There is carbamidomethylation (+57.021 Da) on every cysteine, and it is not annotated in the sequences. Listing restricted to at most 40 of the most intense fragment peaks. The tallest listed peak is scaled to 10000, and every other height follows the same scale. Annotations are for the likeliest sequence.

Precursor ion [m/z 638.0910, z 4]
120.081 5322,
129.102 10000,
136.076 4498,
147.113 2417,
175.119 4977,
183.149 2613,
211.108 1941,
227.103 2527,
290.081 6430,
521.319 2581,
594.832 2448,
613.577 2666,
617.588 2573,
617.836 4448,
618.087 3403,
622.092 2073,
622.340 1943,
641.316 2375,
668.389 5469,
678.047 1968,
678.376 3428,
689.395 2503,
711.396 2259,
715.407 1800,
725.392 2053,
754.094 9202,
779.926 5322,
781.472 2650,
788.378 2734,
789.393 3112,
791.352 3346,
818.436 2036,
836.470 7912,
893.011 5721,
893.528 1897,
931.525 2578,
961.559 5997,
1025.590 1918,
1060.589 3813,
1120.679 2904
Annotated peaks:
147.113	y1
689.395	y5
818.436	y6
931.525	y7
594.832	y9++
715.407	y11++
779.926	y12++
836.470	y13++
893.011	y14++
754.094	y18+++
290.081	b2
129.102	y1-H2O
ID: (+43.01)-N(+0.98)MPLQHLLEQIKELEKEREK (prob. 90%); else (+43.01)-NMPLQ(+0.98)HLLEQIKELEKEREK (prob. 5%)
Modifications: carbamylation on the N-terminus and deamidation on N1
Chemical formula: C110H185N31O36S
Calculated mass: 2548.3319 Da
Share of listed intensity explained: 40%
Backbone bonds with an ion: 10 of 19
Source protein: Desmoplakin (DSP, P15924)
Protein positions: 408-427
Species: Homo sapiens
Observed mass: 2548.335 Da
Order not fixed by the main ion series: N1-M2, P3-H6, Q10-I11, K12-E13, K16-E19

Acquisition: Species: Homo sapiens. Cleavage enzyme: trypsin. Ions fragmented via HCD.